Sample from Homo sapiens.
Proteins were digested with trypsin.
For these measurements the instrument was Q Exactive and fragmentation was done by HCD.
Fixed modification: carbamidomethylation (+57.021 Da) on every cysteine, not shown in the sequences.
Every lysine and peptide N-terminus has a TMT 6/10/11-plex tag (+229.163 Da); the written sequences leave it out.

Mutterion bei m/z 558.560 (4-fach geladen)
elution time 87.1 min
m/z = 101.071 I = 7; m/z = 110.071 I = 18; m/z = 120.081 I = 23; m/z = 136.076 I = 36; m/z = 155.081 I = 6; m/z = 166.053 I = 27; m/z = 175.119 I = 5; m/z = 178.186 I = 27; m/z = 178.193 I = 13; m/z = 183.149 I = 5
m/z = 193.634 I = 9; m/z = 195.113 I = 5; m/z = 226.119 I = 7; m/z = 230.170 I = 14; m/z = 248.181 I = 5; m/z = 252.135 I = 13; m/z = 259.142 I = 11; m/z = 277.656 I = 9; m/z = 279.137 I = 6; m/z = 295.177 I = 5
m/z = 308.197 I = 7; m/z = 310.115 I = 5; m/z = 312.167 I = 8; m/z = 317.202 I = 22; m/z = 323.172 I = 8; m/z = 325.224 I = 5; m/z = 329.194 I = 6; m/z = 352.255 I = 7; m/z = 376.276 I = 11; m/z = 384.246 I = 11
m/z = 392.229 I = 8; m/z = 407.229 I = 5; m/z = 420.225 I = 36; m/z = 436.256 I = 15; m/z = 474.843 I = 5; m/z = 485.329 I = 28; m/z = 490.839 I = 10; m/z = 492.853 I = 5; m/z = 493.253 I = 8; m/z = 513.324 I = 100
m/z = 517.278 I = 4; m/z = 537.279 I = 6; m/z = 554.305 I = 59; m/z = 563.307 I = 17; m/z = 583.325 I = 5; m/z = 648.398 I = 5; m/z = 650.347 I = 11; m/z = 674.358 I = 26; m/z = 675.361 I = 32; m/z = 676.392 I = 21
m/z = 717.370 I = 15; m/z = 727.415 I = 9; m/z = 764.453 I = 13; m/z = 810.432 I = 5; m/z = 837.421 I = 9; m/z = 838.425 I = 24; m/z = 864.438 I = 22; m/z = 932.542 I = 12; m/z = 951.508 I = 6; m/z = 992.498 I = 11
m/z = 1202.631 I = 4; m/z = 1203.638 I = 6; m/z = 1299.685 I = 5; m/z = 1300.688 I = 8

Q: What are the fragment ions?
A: [(101.071, "imm Q"), (120.081, "imm F"), (136.076, "imm Y"), (155.081, "internal PG"), (175.119, "y1"), (195.113, "internal PP"), (226.119, "internal PQ"), (230.170, "whole tag"), (252.135, "internal PPG"), (277.656, "y5^2"), (308.197, "internal PPL"), (312.167, "y3-NH3"), (317.202, "b1"), (323.172, "internal PGPA"), (329.194, "y3"), (420.225, "internal PPGPA"), (436.256, "internal PPLQ"), (485.329, "a3"), (513.324, "b3"), (517.278, "internal PPGPAP"), (537.279, "y5-NH3"), (554.305, "y5"), (583.325, "internal PPLQF"), (650.347, "y11^2"), (717.370, "y6"), (764.453, "b6"), (864.438, "y7"), (932.542, "b8"), (992.498, "y8"), (1202.631, "y10"), (1203.638, "y10 isotope"), (1299.685, "y11"), (1300.688, "y11 isotope")]

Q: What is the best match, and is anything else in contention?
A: SPVPPGPAPPLQFYPQGPR [confident, 99%]

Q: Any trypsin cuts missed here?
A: None.

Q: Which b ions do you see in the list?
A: b1, b3, b6 and b8.

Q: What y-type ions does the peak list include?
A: y1, y3, y5, y6, y7, y8, y10 and y11.

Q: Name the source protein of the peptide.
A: Amine oxidase [copper-containing] 3 (AOC3, Q16853), residues 304 to 322.